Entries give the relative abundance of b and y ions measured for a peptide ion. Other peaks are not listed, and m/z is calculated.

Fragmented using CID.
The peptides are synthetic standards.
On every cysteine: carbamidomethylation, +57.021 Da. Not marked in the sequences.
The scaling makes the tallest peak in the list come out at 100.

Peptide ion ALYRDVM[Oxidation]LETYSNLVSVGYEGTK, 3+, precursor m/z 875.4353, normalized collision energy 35
299.148	1	y5(2+)
305.182	3	y3
310.164	1	b5(2+)
327.658	1	y6(2+)
348.192	1	b3
377.193	1	y7(2+)
433.215	2	b7(2+)
434.225	4	y4
504.293	2	b4
554.279	2	b9(2+)
597.288	19	y5
604.803	3	b10(2+)
619.320	2	b5
627.322	3	y12(2+)
654.309	77	y6
686.334	1	b11(2+)
708.854	4	y13(2+)
718.388	5	b6
729.850	8	b12(2+)
753.378	25	y7
759.378	4	y14(2+)
786.872	17	b13(2+)
823.899	4	y15(2+)
840.410	60	y8
843.414	100	b14(2+)
865.424	6	b7
892.948	25	b15(2+)
936.464	18	b16(2+)
939.478	41	y9
953.959	2	y17(2+)
985.998	37	b17(2+)
1003.493	4	y18(2+)
1014.509	25	b18(2+)
1052.562	6	y10
1096.041	6	b19(2+)
1107.550	10	b9
1139.057	2	y20(2+)
1166.605	7	y11
1189.073	2	b21(2+)
1208.598	5	b10
1220.589	1	y21(2+)
1239.597	7	b22(2+)
1253.637	4	y12
1371.661	2	b11
1416.701	2	y13
1458.693	2	b12
1517.748	1	y14
1572.736	1	b13
1685.820	1	b14
1784.889	1	b15
1871.921	1	b16

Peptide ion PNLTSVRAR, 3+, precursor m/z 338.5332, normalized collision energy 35
175.119	5	y1
212.103	16	b2
246.156	2	y2
251.166	2	y4(2+)
294.682	16	y5(2+)
325.187	5	b3
345.206	14	y6(2+)
401.748	76	y7(2+)
402.257	36	y3
420.240	2	b8(2+)
426.235	1	b4
458.770	100	y8(2+)
501.326	1	y4
513.267	1	b5
588.358	1	y5
612.335	1	b6
689.405	1	y6

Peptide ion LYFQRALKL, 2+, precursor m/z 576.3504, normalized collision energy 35
260.197	17	y2
277.155	17	b2
300.713	1	y5(2+)
364.742	1	y6(2+)
373.281	11	y3
390.214	2	b6(2+)
424.223	5	b3
438.277	26	y7(2+)
444.318	4	y4
446.756	1	b7(2+)
510.803	19	b8(2+)
519.808	97	y8(2+)
552.282	3	b4
600.419	8	y5
708.383	8	b5
728.478	14	y6
779.420	17	b6
875.546	45	y7
892.504	100	b7
1020.599	3	b8
1038.609	2	y8

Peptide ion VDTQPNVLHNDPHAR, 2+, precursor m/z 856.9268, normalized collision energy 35
246.156	1	y2
316.150	1	b3
383.215	1	y3
444.209	2	b4
480.244	100	y8(2+)
480.268	100	y4
529.778	1	y9(2+)
541.262	1	b5
595.295	4	y5
635.326	37	y11(2+)
655.305	2	b6
665.823	1	b12(2+)
699.355	2	y12(2+)
709.338	14	y6
734.352	1	b13(2+)
749.879	52	y13(2+)
754.373	4	b7
807.393	3	y14(2+)
846.397	18	y7
867.457	2	b8
959.481	19	y8
1004.516	8	b9
1058.549	3	y9
1118.559	5	b10
1172.592	2	y10
1233.586	91	b11
1269.645	24	y11
1330.639	1	b12
1397.703	1	y12
1467.698	2	b13
1498.751	1	y13
1538.735	3	b14

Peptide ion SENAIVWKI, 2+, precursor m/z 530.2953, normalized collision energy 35
217.082	22	b2
260.197	50	y2
273.176	1	y4(2+)
331.125	5	b3
365.237	1	y6(2+)
402.162	30	b4
422.258	4	y7(2+)
446.276	68	y3
464.748	35	b8(2+)
515.246	100	b5
545.345	69	y4
614.314	51	b6
658.429	33	y5
729.466	17	y6
800.394	61	b7
843.509	49	y7
928.489	37	b8
972.551	1	y8

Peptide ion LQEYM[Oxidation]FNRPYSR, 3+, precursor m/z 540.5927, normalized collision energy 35
175.119	1	y1
213.111	1	y3(2+)
242.150	8	b2
262.151	1	y2
339.688	1	y5(2+)
371.193	2	b3
396.709	1	y6(2+)
425.214	1	y3
470.243	2	y7(2+)
522.267	6	y4
534.256	2	b4
543.761	1	y8(2+)
549.755	1	b8(2+)
625.293	10	y9(2+)
678.368	1	y5
679.814	1	b10(2+)
681.291	4	b5
689.814	100	y10(2+)
723.330	1	b11(2+)
753.843	10	y11(2+)
792.411	1	y6
828.360	1	b6
942.403	1	b7
1098.504	1	b8

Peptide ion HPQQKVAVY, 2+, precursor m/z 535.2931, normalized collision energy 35
182.081	8	y1
235.119	33	b2
246.122	1	b4(2+)
281.150	11	y2
290.179	1	y5(2+)
310.169	1	b5(2+)
352.187	2	y3
354.208	3	y6(2+)
359.703	8	b6(2+)
363.178	3	b3
395.222	11	b7(2+)
418.237	1	y7(2+)
444.756	47	b8(2+)
451.255	2	y4
466.764	100	y8(2+)
491.236	8	b4
579.350	2	y5
619.331	3	b5
707.409	7	y6
718.399	6	b6
789.437	11	b7
835.467	15	y7
888.505	5	b8
932.520	9	y8

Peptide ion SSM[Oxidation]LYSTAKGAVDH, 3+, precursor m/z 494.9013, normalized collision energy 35
156.077	2	y1
175.071	6	b2
221.108	1	y4(2+)
271.104	1	y2
313.666	4	y6(2+)
322.107	4	b3
349.185	2	y7(2+)
370.172	1	y3
399.709	8	y8(2+)
435.191	5	b4
441.209	2	y4
443.225	18	y9(2+)
498.231	1	y5
521.747	1	b10(2+)
524.757	42	y10(2+)
557.266	1	b11(2+)
581.299	66	y11(2+)
598.254	3	b5
606.800	1	b12(2+)
626.326	1	y6
654.816	100	y12(2+)
664.314	5	b13(2+)
685.286	1	b6
698.332	6	y13(2+)
786.334	1	b7
798.410	1	y8
857.371	1	b8
885.442	1	y9
1048.506	1	y10
1113.525	1	b11

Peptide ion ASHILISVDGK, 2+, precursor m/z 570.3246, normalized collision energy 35
204.134	10	y2
253.134	1	y5(2+)
296.135	22	b3
318.197	3	b6(2+)
319.161	6	y3
366.219	1	y7(2+)
409.219	25	b4
411.248	1	b8(2+)
418.230	4	y4
468.761	1	b9(2+)
491.290	100	y9(2+)
497.272	2	b10(2+)
505.262	32	y5
522.303	24	b5
534.806	10	y10(2+)
618.346	35	y6
635.388	19	b6
722.420	5	b7
731.430	77	y7
821.488	4	b8
844.514	37	y8
936.515	15	b9
981.573	2	y9
993.536	4	b10